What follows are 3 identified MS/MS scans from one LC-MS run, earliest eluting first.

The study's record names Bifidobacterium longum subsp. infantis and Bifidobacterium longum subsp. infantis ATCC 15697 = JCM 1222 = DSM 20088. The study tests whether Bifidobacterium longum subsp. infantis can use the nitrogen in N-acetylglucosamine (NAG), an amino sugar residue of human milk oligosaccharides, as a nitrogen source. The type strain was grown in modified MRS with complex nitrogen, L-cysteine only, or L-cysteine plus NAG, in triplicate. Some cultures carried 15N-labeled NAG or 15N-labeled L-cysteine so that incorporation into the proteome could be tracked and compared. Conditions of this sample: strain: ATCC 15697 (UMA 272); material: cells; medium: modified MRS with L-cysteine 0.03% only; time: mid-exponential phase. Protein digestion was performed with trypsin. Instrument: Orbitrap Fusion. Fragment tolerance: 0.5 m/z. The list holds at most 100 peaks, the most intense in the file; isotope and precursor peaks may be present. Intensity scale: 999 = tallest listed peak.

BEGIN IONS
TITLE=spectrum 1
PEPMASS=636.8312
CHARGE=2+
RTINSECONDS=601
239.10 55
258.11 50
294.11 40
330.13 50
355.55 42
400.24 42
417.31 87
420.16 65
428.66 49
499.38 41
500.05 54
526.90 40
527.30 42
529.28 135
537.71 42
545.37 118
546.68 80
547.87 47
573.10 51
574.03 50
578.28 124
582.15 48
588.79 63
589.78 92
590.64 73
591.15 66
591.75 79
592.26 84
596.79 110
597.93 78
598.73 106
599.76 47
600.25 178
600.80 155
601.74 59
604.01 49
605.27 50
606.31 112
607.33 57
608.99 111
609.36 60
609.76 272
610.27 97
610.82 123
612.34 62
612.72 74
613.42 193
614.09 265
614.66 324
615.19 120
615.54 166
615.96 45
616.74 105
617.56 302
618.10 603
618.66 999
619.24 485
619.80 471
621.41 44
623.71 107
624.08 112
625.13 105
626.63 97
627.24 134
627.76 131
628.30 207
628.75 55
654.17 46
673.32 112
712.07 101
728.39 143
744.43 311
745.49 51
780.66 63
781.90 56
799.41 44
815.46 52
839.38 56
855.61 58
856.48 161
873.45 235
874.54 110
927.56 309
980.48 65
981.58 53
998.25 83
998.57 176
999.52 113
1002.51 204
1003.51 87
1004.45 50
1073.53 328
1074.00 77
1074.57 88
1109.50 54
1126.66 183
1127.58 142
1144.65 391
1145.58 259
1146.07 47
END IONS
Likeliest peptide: KAAEEAQQAAQK
Reliability: 99%
Mods: none | Intensity explained: 32% | Bond coverage: 11 of 11
Interpreted peaks: 258.11 -> y2-NH3, 417.31 -> y4, 527.30 -> y5-H2O, 529.28 -> b5, 545.37 -> y5, 600.25 -> b6, 627.76 -> p-H2O++, 673.32 -> y6, 728.39 -> b7, 744.43 -> y7, 745.49 -> y7 iso1, 839.38 -> b8-NH3, 856.48 -> b8, 873.45 -> y8, 874.54 -> y8 iso1, 927.56 -> b9, 980.48 -> b10-H2O, 998.57 -> b10, 999.52 -> b10 iso1, 1002.51 -> y9, 1003.51 -> y9 iso1, 1073.53 -> y10, 1109.50 -> b11-NH3, 1126.66 -> b11, 1144.65 -> y11, 1145.58 -> y11 iso1

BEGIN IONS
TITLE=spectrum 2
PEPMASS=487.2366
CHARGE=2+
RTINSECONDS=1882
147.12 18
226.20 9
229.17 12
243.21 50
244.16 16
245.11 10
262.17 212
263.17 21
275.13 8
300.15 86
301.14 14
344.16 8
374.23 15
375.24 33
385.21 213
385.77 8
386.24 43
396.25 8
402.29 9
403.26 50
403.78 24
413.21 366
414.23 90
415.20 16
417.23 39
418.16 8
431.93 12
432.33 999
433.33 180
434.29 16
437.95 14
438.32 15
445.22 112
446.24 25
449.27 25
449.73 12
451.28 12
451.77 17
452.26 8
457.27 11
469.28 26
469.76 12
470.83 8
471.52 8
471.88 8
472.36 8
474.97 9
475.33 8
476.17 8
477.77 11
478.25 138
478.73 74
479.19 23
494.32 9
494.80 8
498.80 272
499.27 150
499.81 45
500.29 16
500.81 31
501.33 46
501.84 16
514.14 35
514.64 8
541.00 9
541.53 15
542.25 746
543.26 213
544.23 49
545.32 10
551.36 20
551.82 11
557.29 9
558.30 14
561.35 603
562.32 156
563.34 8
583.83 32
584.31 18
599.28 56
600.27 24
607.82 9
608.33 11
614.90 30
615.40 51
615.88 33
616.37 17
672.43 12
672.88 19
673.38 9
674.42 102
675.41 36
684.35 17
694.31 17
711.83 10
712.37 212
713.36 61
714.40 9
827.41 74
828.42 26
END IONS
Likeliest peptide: [-17.0265]-QGMLEGLDK
Reliability: 99%
Mods: cyclisation to pyroglutamate on the N-terminus | Intensity explained: 70% | Bond coverage: 7 of 8
Interpreted peaks: 262.17 -> y2, 300.15 -> b3, 375.24 -> y3, 385.21 -> a4, 403.26 -> y7++, 413.21 -> b4, 432.33 -> y4, 433.33 -> y4 iso1, 478.25 -> p-H2O++, 542.25 -> b5, 543.26 -> b5 iso1, 561.35 -> y5, 562.32 -> y5 iso1, 599.28 -> b6, 600.27 -> b6 iso1, 674.42 -> y6, 675.41 -> y6 iso1, 712.37 -> b7, 713.36 -> b7 iso1, 827.41 -> b8, 828.42 -> b8 iso1

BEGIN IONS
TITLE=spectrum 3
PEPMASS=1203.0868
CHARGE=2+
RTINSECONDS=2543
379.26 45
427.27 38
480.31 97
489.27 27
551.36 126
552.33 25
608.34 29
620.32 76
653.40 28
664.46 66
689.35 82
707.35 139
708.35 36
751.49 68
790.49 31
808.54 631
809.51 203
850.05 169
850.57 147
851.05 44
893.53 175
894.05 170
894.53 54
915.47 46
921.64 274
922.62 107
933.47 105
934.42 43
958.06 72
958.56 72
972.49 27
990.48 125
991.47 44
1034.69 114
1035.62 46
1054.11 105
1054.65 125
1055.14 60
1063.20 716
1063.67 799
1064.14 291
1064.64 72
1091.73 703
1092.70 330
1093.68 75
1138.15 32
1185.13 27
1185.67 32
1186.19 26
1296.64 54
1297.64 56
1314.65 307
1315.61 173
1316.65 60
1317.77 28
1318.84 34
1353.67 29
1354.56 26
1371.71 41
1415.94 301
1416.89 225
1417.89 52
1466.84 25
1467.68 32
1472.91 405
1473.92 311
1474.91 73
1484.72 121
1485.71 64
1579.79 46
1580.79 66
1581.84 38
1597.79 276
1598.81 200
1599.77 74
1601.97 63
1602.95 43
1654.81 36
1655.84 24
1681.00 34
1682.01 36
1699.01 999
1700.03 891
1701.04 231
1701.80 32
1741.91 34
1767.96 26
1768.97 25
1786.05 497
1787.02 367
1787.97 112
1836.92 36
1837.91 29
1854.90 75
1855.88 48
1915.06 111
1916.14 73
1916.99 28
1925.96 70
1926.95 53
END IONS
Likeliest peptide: MC[+45.9877]PIESPEGPNIGLIGSLATFGR
Reliability: 90%
Interpreted peaks: 379.26 -> y3, 480.31 -> y4, 551.36 -> y5, 552.33 -> y5 iso1, 620.32 -> b5, 664.46 -> y6, 689.35 -> b6-H2O, 707.35 -> b6, 708.35 -> b6 iso1, 751.49 -> y7, 790.49 -> y8-H2O, 808.54 -> y8, 809.51 -> y8 iso1, 850.05 -> y17++, 893.53 -> y18++, 915.47 -> b8-H2O, 921.64 -> y9, 922.62 -> y9 iso1, 933.47 -> b8, 934.42 -> b8 iso1, 958.06 -> y19++, 972.49 -> b9-H2O, 990.48 -> b9, 991.47 -> b9 iso1, 1034.69 -> y10, 1035.62 -> y10 iso1, 1054.11 -> y21-H2O++, 1063.20 -> y21++, 1091.73 -> y11, 1092.70 -> y11 iso1, 1296.64 -> b12-H2O, 1297.64 -> b12-NH3, 1314.65 -> b12, 1315.61 -> b12 iso1, 1318.84 -> y13, 1353.67 -> b13-H2O, 1371.71 -> b13, 1415.94 -> y14, 1416.89 -> y14 iso1, 1466.84 -> b14-H2O, 1467.68 -> b14-NH3, 1472.91 -> y15, 1473.92 -> y15 iso1, 1484.72 -> b14, 1485.71 -> b14 iso1, 1579.79 -> b15-H2O, 1580.79 -> b15-NH3, 1581.84 -> b15-NH3 iso1, 1597.79 -> b15, 1598.81 -> b15 iso1, 1601.97 -> y16, 1602.95 -> y16 iso1, 1654.81 -> b16, 1655.84 -> b16 iso1, 1681.00 -> y17-H2O, 1699.01 -> y17, 1700.03 -> y17 iso1, 1741.91 -> b17, 1767.96 -> y18-H2O, 1786.05 -> y18, 1787.02 -> y18 iso1, 1836.92 -> b18-H2O, 1854.90 -> b18, 1855.88 -> b18 iso1, 1915.06 -> y19, 1916.14 -> y19 iso1, 1925.96 -> b19, 1926.95 -> b19 iso1